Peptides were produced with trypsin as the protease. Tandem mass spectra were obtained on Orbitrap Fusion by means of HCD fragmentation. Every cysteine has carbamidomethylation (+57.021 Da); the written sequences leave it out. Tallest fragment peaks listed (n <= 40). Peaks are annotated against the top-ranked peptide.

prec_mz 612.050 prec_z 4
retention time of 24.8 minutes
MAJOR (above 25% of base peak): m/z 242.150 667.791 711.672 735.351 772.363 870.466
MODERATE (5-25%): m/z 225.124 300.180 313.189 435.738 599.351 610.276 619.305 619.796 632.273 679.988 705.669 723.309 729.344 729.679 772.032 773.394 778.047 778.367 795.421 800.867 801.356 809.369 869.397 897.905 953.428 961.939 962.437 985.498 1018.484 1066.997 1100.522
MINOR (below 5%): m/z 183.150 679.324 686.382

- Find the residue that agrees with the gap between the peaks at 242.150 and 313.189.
  A difference of 71.039 is observed; it matches alanine (A), residue mass 71.037.

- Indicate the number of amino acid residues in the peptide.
  The peptide has 22 residues.

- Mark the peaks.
  599.35 y5, 300.18 y5(2+), 686.38 y6, 870.47 y8, 435.74 y8(2+), 985.50 y9, 1100.52 y10, 800.87 y14(2+), 869.40 y15(2+), 897.91 y16(2+), 961.94 y17(2+), 1018.48 y18(2+), 679.32 y18(3+), 1067.00 y19(2+), 711.67 y19(3+), 735.35 y20(3+), 778.05 y21(3+), 242.15 b2, 313.19 b3, 953.43 y17-NH3(2+), 225.12 b2-NH3, 962.44 y17(2+) M+1

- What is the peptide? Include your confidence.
  IQAPIQGHYAEHDDPSSPEVVR
Confidence in the match: 99%
Not ruled out: nothing close

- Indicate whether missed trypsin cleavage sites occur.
  Zero.

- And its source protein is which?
  Carboxymethylenebutenolidase (clcD1, A0A0D8FWP9), residues 150 to 171.

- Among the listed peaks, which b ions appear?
  b2 and b3.